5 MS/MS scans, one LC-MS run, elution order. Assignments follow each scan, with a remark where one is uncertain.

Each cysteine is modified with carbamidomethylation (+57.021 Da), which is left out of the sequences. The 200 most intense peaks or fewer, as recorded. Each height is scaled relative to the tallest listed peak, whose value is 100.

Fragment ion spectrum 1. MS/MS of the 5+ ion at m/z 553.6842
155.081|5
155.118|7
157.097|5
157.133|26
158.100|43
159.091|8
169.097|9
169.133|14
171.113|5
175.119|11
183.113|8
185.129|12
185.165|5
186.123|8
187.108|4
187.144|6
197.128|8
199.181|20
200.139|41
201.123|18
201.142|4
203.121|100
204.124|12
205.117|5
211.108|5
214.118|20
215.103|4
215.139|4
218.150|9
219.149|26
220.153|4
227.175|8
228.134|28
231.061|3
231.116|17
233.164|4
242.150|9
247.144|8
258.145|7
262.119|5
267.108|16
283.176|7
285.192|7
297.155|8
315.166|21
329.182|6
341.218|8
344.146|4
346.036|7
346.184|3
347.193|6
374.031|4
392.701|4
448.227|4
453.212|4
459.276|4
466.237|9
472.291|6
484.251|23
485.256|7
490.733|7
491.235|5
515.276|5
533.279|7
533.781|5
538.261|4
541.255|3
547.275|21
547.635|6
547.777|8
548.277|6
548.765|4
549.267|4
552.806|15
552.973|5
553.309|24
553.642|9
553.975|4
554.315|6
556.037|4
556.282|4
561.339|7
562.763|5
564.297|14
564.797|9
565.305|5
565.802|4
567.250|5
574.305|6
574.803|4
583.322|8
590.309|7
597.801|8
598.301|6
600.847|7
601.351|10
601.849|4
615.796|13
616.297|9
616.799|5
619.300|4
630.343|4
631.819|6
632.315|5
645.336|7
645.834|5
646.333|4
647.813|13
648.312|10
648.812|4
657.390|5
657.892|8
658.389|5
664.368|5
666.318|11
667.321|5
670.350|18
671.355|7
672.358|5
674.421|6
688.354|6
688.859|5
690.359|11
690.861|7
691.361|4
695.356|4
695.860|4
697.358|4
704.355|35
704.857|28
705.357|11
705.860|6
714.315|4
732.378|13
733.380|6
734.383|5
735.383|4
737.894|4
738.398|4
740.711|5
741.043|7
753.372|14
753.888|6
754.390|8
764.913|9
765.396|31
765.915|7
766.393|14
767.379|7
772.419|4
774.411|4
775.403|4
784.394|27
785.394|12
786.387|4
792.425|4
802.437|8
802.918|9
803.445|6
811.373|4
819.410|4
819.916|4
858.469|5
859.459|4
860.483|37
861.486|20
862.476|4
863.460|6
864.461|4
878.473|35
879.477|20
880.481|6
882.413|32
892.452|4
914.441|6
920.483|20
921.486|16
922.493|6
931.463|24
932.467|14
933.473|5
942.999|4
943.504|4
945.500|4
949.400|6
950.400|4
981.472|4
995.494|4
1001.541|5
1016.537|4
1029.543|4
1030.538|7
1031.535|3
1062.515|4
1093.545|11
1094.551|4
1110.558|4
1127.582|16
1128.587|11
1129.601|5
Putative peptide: MVGGVTPGKGGM[Oxidation]EHLGLPVFNSVHEAK
Certainty: high
Other possibilities: -
Modified residues: oxidation on M12
Molecular formula: C121H194N34O36S2
Error: +0.4 ppm
Protein match: Succinate--CoA ligase [ADP-forming] subunit alpha (sucD, Q5LXC5)
Location: 35-61
Peak annotations: y2 218.150, y3 347.193, y4 484.251, y5 583.322, y6 670.350, y7 784.394, y7++ 392.701, y8 931.463, y8++ 466.237, y9 1030.538, y10 1127.582, y10++ 564.297, y14++ 774.411, y21++ 1110.558, y21+++ 740.711, b2 231.116, b17++ 819.410, y2-H2O 200.139, y2-NH3 201.123, y3-H2O 329.182, y8-NH3 914.441, a2 203.121, internal-VGG 214.118, internal-GVT 258.145, internal-PGK 283.176, internal-GGVT 315.166, internal-SVHE 453.212, y2-H2O isotope 201.142, a2 isotope 204.124, y4 isotope 485.256, y10++ isotope 564.797, y6 isotope 671.355, y6 2nd isotope 672.358, y21+++ isotope 741.043, y7 isotope 785.394, b17++ isotope 819.916, y8 isotope 932.467, y8 2nd isotope 933.473, y9 isotope 1031.535, y10 isotope 1128.587
Further peaks fit a co-eluting peptide: NIIVQEFSR/2 at m/z 553.31, with y1 175.119, b2 228.134, b3 341.218, y4 538.261, y5 666.318, y7 878.473

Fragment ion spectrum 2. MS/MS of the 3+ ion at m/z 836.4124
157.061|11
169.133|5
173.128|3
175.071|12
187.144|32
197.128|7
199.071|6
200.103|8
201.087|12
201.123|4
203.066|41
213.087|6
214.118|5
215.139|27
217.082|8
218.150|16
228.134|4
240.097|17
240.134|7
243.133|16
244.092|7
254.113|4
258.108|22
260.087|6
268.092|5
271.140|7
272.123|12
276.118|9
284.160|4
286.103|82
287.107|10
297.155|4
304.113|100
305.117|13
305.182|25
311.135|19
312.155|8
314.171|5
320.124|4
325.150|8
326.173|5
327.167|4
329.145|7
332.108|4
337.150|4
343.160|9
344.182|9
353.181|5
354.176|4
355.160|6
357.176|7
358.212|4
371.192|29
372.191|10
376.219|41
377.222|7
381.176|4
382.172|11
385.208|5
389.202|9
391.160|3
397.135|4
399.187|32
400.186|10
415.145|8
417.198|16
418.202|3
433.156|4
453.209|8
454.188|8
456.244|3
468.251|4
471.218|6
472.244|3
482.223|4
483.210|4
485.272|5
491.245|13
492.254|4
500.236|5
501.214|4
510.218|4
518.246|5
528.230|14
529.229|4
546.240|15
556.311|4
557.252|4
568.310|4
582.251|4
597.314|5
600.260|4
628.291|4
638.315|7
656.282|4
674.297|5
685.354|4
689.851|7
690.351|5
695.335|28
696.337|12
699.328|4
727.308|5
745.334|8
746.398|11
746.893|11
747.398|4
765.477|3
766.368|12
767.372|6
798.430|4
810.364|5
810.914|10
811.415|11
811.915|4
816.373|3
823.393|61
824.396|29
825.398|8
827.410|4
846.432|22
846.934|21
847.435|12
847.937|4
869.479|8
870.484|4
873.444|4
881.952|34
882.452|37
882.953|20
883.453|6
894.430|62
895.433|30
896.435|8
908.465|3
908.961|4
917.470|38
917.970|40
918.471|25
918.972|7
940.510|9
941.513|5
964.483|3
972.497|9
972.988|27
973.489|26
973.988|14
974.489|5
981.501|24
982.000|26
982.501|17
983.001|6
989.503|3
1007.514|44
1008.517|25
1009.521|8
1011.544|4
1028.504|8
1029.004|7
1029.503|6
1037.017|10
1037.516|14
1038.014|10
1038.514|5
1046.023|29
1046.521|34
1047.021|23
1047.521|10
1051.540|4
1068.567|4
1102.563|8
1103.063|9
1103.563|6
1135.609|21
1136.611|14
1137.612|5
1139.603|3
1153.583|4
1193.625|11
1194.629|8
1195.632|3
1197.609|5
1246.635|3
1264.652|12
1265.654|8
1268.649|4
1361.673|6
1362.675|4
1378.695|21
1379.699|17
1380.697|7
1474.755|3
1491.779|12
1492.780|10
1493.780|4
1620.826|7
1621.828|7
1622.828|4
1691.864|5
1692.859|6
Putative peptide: SDTLEQAAAELNEKLAGAGFDASAK
Certainty: very high
Other possibilities: -
Modified residues: none
Molecular formula: C106H171N29O41
Error: -1.3 ppm
Protein match: Sterol carrier family protein (SPO1415, Q5LTJ9)
Location: 2-26
Peak annotations: y2 218.150, y3 305.182, y4 376.219, y5 491.245, y6 638.315, y7 695.335, y8 766.368, y9 823.393, y10 894.430, y11 1007.514, y12 1135.609, y12++ 568.310, y13 1264.652, y14 1378.695, y14++ 689.851, y15 1491.779, y15++ 746.398, y16 1620.826, y16++ 810.914, y17 1691.864, y17++ 846.432, y18++ 881.952, y19++ 917.470, y20++ 981.501, y21++ 1046.023, y22++ 1102.563, b2 203.066, b3 304.113, b4 417.198, b5 546.240, b6 674.297, b7 745.334, b8 816.373, y2-NH3 201.123, y4-H2O 358.212, y11-H2O 989.503, y13-H2O 1246.635, y14-NH3 1361.673, y15-NH3 1474.755, y18-NH3++ 873.444, y19-H2O++ 908.465, y20-H2O++ 972.497, y20-NH3++ 972.988, y21-H2O++ 1037.017, y21-NH3++ 1037.516, b3-H2O 286.103, b4-H2O 399.187, b5-H2O 528.230, b6-H2O 656.282, a2 175.071, a3 276.118, a4 389.202, a5 518.246, internal-TL-CO 187.144, internal-TL-H2O 197.128, internal-DT-H2O 199.071, internal-QA 200.103, internal-AE 201.087, internal-AAA 214.118, internal-TL 215.139, internal-DT 217.082, internal-LN 228.134, internal-EQ-H2O 240.097, internal-LE 243.133, internal-NE 244.092, internal-AAE-H2O 254.113, internal-EQ 258.108, internal-QAA 271.140, internal-AAE 272.123, internal-EQA-H2O 311.135, internal-AEL 314.171, internal-GFD 320.124, internal-TLE-H2O 326.173, internal-EQA 329.145, internal-AAAE 343.160, internal-TLE 344.182, internal-LEQ-H2O 353.181, internal-ELN 357.176, internal-LEQ 371.192, internal-AAEL 385.208, internal-AGFD 391.160, internal-LNEK 485.272, b3-H2O isotope 287.107, b3 isotope 305.117, internal-LEQ isotope 372.191, y4 isotope 377.222, b4-H2O isotope 400.186, b4 isotope 418.202, b5-H2O isotope 529.229, y14++ isotope 690.351, y7 isotope 696.337, y15++ isotope 746.893, y15++ 2nd isotope 747.398, y8 isotope 767.372, y16++ isotope 811.415, y16++ 2nd isotope 811.915, y9 isotope 824.396, y9 2nd isotope 825.398, y17++ isotope 846.934, y17++ 2nd isotope 847.435, y17++ 3rd isotope 847.937, y18++ isotope 882.452, y18++ 2nd isotope 882.953, y18++ 3rd isotope 883.453, y10 isotope 895.433, y10 2nd isotope 896.435, y19-H2O++ isotope 908.961, y19++ isotope 917.970, y19++ 2nd isotope 918.471, y19++ 3rd isotope 918.972, y20-NH3++ isotope 973.489, y20-NH3++ 2nd isotope 973.988, y20-NH3++ 3rd isotope 974.489, y20++ isotope 982.000, y20++ 2nd isotope 982.501, y20++ 3rd isotope 983.001, y11 isotope 1008.517, y11 2nd isotope 1009.521, y21-NH3++ isotope 1038.014, y21-NH3++ 2nd isotope 1038.514, y21++ isotope 1046.521, y21++ 2nd isotope 1047.021, y21++ 3rd isotope 1047.521, y22++ isotope 1103.063, y22++ 2nd isotope 1103.563, y12 isotope 1136.611, y12 2nd isotope 1137.612, y13 isotope 1265.654, y14-NH3 isotope 1362.675, y14 isotope 1379.699, y14 2nd isotope 1380.697, y15 isotope 1492.780, y15 2nd isotope 1493.780, y16 isotope 1621.828, y16 2nd isotope 1622.828, y17 isotope 1692.859

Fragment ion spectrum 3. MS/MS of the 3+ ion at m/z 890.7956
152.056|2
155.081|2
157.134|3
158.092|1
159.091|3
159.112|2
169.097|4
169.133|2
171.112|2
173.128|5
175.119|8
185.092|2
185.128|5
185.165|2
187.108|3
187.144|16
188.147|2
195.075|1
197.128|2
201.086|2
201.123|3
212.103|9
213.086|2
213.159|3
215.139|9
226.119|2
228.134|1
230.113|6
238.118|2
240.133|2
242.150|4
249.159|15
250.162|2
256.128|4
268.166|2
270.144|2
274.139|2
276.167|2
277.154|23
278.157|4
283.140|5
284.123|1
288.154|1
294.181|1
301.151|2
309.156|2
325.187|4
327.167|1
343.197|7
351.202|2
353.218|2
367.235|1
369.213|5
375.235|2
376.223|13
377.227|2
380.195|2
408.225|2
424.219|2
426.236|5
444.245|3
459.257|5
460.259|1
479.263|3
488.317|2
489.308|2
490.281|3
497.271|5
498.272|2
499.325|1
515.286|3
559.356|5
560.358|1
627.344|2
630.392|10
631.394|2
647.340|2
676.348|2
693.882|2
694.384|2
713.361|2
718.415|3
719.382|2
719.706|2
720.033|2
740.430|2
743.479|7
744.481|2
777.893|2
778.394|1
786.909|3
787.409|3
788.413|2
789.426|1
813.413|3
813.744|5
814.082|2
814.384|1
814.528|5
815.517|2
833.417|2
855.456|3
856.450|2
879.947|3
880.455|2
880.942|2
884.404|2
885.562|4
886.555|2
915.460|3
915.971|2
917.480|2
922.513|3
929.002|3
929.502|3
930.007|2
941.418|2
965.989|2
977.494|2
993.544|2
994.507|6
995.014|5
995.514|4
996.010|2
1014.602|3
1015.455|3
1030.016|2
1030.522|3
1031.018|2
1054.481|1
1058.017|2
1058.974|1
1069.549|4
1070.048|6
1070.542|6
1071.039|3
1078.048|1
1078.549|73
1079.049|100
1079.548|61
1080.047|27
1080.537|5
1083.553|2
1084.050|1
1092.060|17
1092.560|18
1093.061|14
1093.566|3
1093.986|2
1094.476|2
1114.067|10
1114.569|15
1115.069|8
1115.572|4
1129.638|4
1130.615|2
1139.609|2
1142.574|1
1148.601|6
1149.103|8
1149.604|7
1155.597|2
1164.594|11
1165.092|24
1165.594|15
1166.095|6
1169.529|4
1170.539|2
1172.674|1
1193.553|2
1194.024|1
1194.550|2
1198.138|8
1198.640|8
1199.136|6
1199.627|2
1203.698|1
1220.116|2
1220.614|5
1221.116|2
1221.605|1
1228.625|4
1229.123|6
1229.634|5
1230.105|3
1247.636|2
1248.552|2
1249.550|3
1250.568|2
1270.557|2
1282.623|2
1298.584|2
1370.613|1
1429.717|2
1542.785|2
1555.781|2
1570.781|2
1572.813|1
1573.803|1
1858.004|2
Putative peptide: TLQTAPAGTAWGEAIREQIGELAMR
Certainty: very high
Other possibilities: -
Modified residues: none
Molecular formula: C115H188N34O37S
Error: +2.0 ppm
Protein match: Cytochrome c-type biogenesis protein CycH (cycH, Q5LQY3)
Location: 278-302
Peak annotations: y1 175.119, y4 490.281, y6 676.348, y7 789.426, y8 917.480, y12++ 693.882, y14 1572.813, y14++ 786.909, y15++ 879.947, y16++ 915.460, y17++ 965.989, y18++ 994.507, y19++ 1030.016, y20++ 1078.549, y21++ 1114.067, y22++ 1164.594, y23++ 1228.625, b2 215.139, b3 343.197, b4 444.245, b5 515.286, b12 1155.597, y1-NH3 158.092, y14-NH3 1555.781, y14-H2O++ 777.893, y20-H2O++ 1069.549, y20-NH3++ 1070.048, y23-NH3++ 1220.116, b2-H2O 197.128, b3-H2O 325.187, b4-H2O 426.236, b5-H2O 497.271, a2 187.144, internal-AGT-H2O 212.103, internal-PAG 226.119, internal-AGT 230.113, internal-APA 240.133, internal-TAP 270.144, internal-QTA-H2O 283.140, internal-QTA 301.151, internal-PAGT 327.167, imm W 159.091, a2 isotope 188.147, b5-H2O isotope 498.272, y12++ isotope 694.384, y14-H2O++ isotope 778.394, y14++ isotope 787.409, y15++ isotope 880.455, y18++ isotope 995.014, y18++ 2nd isotope 995.514, y18++ 3rd isotope 996.010, y19++ isotope 1030.522, y19++ 2nd isotope 1031.018, y20-NH3++ isotope 1070.542, y20-NH3++ 2nd isotope 1071.039, y20++ isotope 1079.049, y20++ 2nd isotope 1079.548, y20++ 3rd isotope 1080.047, y21++ isotope 1114.569, y21++ 2nd isotope 1115.069, y21++ 3rd isotope 1115.572, y22++ isotope 1165.092, y22++ 2nd isotope 1165.594, y22++ 3rd isotope 1166.095, y23-NH3++ isotope 1220.614, y23-NH3++ 2nd isotope 1221.116, y23++ isotope 1229.123, y23++ 2nd isotope 1229.634, y14 isotope 1573.803
Further peaks fit a co-eluting peptide: YLVLPMRPEGSEGLDEAALAALVTR/3 at m/z 891.14, with y2 276.167, b2 277.154, y3 375.235, b3 376.223, y4 488.317, b4 489.308, y5 559.356, y6 630.392, y7 743.479, b13 1429.717

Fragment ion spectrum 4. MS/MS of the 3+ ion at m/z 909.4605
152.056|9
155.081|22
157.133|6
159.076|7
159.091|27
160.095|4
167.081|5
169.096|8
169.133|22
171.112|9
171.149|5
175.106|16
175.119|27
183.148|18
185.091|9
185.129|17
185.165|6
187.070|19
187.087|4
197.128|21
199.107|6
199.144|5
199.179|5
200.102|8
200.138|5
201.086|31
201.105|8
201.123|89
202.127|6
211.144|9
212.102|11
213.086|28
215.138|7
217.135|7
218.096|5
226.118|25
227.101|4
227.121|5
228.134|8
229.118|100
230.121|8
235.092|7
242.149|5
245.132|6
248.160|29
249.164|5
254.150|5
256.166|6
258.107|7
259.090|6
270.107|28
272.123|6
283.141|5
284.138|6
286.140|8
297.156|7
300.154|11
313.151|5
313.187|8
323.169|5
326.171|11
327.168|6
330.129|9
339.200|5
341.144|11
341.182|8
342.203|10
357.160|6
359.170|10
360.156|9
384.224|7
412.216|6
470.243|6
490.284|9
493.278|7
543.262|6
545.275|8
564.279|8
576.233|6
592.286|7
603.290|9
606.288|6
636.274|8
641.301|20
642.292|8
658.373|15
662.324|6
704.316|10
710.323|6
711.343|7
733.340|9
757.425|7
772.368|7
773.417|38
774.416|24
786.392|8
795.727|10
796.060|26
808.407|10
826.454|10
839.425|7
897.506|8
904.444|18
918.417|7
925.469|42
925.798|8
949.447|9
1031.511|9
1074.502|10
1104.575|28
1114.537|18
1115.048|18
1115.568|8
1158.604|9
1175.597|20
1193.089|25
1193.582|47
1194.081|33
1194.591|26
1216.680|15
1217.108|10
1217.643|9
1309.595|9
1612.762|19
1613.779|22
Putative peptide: DLIPDLTHFYAQHASIMPWLETK
Certainty: high
Other possibilities: -
Modified residues: none
Molecular formula: C127H188N30O35S
Error: +0.8 ppm
Protein match: Succinate dehydrogenase iron-sulfur subunit (sdhB, Q5LXE7)
Location: 124-146
Peak annotations: y2 248.160, y4 490.284, y6 773.417, y7 904.444, y9 1104.575, y10 1175.597, y20++ 1193.089, y20+++ 795.727, b2 229.118, b3 342.203, y10-NH3 1158.604, a2 201.123, internal-IPD 326.171, internal-PDLTH 564.279, internal-PDLTHF 711.343, imm W 159.091, imm W isotope 160.095, a2 isotope 202.127, b2 isotope 230.121, y2 isotope 249.164, y6 isotope 774.416, y20+++ isotope 796.060, y20++ isotope 1193.582, y20++ 2nd isotope 1194.081, y20++ 3rd isotope 1194.591

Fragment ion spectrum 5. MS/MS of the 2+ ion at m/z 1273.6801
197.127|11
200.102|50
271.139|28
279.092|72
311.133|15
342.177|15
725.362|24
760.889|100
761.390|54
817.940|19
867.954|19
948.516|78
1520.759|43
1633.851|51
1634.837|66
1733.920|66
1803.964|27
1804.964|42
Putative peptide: VLADLAVHEPEAFGAIVAQAQAALAA
Certainty: low
Other possibilities: -
Peak annotations: b9 948.516, b14++ 725.362, b15 1520.759, b15++ 760.889, b16 1633.851, b18 1803.964, internal-AQ 200.102, internal-AQA 271.139, internal-AQAA 342.177, b15++ isotope 761.390, b18 isotope 1804.964

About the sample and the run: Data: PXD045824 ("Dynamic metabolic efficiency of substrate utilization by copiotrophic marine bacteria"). Species listed for the study: Alteromonas macleodii and Ruegeria pomeroyi DSS-3. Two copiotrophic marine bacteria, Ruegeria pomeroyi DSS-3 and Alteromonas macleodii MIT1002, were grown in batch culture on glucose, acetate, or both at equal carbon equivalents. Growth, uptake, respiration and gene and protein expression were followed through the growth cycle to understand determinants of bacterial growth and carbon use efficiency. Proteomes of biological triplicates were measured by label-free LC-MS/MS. The sample: strain: DSS-3; material: cells; medium: glucose + acetate. The digest was prepared with trypsin. Instrument for these spectra: Orbitrap Fusion.